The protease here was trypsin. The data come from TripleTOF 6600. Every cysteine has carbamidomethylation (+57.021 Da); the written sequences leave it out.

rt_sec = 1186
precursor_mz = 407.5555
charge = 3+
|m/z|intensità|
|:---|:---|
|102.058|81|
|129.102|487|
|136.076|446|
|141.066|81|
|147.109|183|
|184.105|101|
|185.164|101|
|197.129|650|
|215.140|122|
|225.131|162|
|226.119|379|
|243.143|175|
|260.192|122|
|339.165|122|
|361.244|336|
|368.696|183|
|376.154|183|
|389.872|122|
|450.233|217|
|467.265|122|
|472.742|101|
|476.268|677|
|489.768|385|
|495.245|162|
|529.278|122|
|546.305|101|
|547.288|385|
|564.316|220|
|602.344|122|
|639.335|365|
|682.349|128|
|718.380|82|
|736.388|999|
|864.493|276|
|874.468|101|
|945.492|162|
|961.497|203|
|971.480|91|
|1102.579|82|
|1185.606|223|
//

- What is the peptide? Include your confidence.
  ELNKPYDTLK
How sure: 0.99
Lower-ranked matches: -

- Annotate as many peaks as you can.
  m/z 129.10: y1-H2O
m/z 136.08: imm Y
m/z 215.14: a2
m/z 243.14: b4(2+)
m/z 260.19: y2
m/z 339.17: b3-H2O
m/z 361.24: y3
m/z 368.70: y6(2+)
m/z 467.27: b4-H2O
m/z 476.27: y4
m/z 489.77: y8(2+)
m/z 546.31: y9(2+)
m/z 564.32: b5-H2O
m/z 639.34: y5
m/z 718.38: y6-H2O
m/z 736.39: y6
m/z 864.49: y7
m/z 961.50: y8-NH3

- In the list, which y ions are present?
  y2, y3, y4, y5, y6, y7, y8 and y9.

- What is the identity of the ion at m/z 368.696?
  The peak at m/z 368.696 is y6(2+): the last 6 residues (PYDTLK), charge 2+.

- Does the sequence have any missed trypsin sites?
  No.